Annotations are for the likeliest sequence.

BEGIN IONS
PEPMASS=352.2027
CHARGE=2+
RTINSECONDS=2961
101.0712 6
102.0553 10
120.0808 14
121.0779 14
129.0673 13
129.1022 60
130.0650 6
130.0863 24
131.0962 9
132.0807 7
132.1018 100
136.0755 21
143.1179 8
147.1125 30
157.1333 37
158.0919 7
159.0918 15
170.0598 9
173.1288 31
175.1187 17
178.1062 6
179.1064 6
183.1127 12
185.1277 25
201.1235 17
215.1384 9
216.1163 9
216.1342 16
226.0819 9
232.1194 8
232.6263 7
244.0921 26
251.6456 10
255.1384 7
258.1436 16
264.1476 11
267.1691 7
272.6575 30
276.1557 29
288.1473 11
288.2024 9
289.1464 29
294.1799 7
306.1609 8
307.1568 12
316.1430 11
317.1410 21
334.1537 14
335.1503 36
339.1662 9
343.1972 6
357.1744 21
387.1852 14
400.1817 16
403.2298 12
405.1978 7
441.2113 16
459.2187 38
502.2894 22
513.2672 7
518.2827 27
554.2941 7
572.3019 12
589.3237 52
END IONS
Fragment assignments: 132.10 y1 | 201.12 b2 | 258.14 b3 | 459.22 b5 | 572.30 b6 | 183.11 b2-H2O | 441.21 b5-H2O | 554.29 b6-H2O | 173.13 a2 | 343.20 prec-H2O^2
Candidate peptides:
- TVGNSIL, probability 0.80
Measured neutral mass: 702.391 Da

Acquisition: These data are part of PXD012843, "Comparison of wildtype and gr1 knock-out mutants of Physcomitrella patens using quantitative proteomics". organism=Physcomitrium patens. The study asks how loss of the plastid/mitochondrial glutathione reductase GR1 affects the moss proteome and redox balance. Wild-type background (redox sensor line) and gr1 knockout protonema were metabolically labelled with 15N and mixed, under low light or after 1 h of high light, with one label swap per light condition. Sample details: material: protonema; treatment: high light; time: 1 h; mixed genotypes: wild type background (plastid roGFP2 sensor line) and gr1 knockout. The peptides come from proteins digested with trypsin. Instrument = Q Exactive; fragmentation = HCD.